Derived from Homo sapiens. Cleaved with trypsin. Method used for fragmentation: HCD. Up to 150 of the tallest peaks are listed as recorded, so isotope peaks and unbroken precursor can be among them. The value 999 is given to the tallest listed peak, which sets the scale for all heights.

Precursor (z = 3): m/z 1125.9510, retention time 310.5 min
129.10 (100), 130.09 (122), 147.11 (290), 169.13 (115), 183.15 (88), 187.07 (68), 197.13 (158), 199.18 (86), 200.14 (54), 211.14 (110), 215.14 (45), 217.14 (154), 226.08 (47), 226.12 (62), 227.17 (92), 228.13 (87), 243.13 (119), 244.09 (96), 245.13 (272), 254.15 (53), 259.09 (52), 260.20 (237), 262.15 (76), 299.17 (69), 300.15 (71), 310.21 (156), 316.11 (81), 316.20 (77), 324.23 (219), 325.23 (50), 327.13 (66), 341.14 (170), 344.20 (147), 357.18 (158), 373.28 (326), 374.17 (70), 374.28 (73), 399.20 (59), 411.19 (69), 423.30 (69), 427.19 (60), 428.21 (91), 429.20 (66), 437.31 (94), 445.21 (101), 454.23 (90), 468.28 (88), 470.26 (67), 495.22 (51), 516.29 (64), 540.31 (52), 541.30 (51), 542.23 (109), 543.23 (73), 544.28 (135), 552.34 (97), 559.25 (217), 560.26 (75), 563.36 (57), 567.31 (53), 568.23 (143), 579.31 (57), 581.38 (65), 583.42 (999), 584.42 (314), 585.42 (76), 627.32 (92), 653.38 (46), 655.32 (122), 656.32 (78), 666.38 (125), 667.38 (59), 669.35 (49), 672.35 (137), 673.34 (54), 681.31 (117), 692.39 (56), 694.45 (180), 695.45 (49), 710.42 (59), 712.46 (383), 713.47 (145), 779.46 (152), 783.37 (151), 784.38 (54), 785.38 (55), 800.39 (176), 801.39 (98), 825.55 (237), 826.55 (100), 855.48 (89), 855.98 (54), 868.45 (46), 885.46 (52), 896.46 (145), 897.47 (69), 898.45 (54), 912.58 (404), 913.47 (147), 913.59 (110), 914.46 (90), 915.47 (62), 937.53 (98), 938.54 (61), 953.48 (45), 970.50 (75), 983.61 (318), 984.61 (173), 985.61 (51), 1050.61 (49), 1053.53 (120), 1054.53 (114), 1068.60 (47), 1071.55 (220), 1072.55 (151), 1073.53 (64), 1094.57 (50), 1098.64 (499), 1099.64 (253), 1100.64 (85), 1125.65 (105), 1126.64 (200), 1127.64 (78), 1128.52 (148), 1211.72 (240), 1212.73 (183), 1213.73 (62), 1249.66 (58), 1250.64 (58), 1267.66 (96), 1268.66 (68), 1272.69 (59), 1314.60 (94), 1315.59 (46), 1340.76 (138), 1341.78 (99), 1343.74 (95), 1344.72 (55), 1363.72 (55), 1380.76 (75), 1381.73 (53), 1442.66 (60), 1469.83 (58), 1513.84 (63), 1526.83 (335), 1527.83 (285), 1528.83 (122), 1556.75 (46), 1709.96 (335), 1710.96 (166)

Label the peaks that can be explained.
147.11 -> y1; 260.20 -> y2; 373.28 -> y3; 583.42 -> y5; 712.46 -> y6; 825.55 -> y7; 912.58 -> y8; 983.61 -> y9; 1098.64 -> y10; 1211.72 -> y11; 1340.76 -> y12; 1469.83 -> y13; 1526.83 -> y14; 245.13 -> b2; 374.17 -> b3; 559.25 -> b5; 672.35 -> b6; 800.39 -> b7; 970.50 -> b9; 1071.55 -> b10; 1267.66 -> b12; 1380.76 -> b13; 129.10 -> y1-H2O; 130.09 -> y1-NH3; 694.45 -> y6-H2O; 541.30 -> y10-NH3++; 1343.74 -> y25-H2O++; 542.23 -> b5-NH3; 655.32 -> b6-NH3; 783.37 -> b7-NH3; 896.46 -> b8-NH3; 953.48 -> b9-NH3; 1053.53 -> b10-H2O; 1249.66 -> b12-H2O; 1250.64 -> b12-NH3; 1363.72 -> b13-NH3; 217.14 -> a2; 169.13 -> internal-PV-CO; 183.15 -> internal-PI-CO; 187.07 -> internal-GE; 197.13 -> internal-PV; 199.18 -> internal-LI-CO; 200.14 -> internal-NI-CO; 211.14 -> internal-PI; 215.14 -> internal-LE-CO; 226.08 -> internal-EN-H2O; 227.17 -> internal-LI; 228.13 -> internal-NI; 243.13 -> internal-LE; 244.09 -> internal-EN; 259.09 -> internal-EE; 299.17 -> internal-NAL; 300.15 -> internal-IGE; 310.21 -> internal-PVL; 316.11 -> internal-GEE; 324.23 -> internal-PIL; 357.18 -> internal-LEN; 428.21 -> internal-LENA; 429.20 -> internal-IGEE; 437.31 -> internal-PILL; 552.34 -> internal-PVLIE; 666.38 -> internal-PVLIEN; 325.23 -> internal-PIL isotope; 374.28 -> y3 isotope; 543.23 -> b5-NH3 isotope; 560.26 -> b5 isotope; 584.42 -> y5 isotope; 585.42 -> y5 2nd isotope; 656.32 -> b6-NH3 isotope; 667.38 -> internal-PVLIEN isotope; 673.34 -> b6 isotope; 695.45 -> y6-H2O isotope; 713.47 -> y6 isotope; 784.38 -> b7-NH3 isotope; 785.38 -> b7-NH3 2nd isotope; 801.39 -> b7 isotope; 826.55 -> y7 isotope; 913.59 -> y8 isotope; 984.61 -> y9 isotope; 1054.53 -> b10-H2O isotope; 1072.55 -> b10 isotope; 1099.64 -> y10 isotope; 1100.64 -> y10 2nd isotope; 1212.73 -> y11 isotope; 1213.73 -> y11 2nd isotope; 1268.66 -> b12 isotope; 1527.83 -> y14 isotope; 1528.83 -> y14 2nd isotope

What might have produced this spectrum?
#1 MLENALQLGTPVLIENIGEELDASIEPILLK: very strong

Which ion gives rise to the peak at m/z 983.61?
m/z 983.61 = y9; the last 9 residues (ASIEPILLK), charge 1+.

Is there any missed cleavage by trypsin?
None.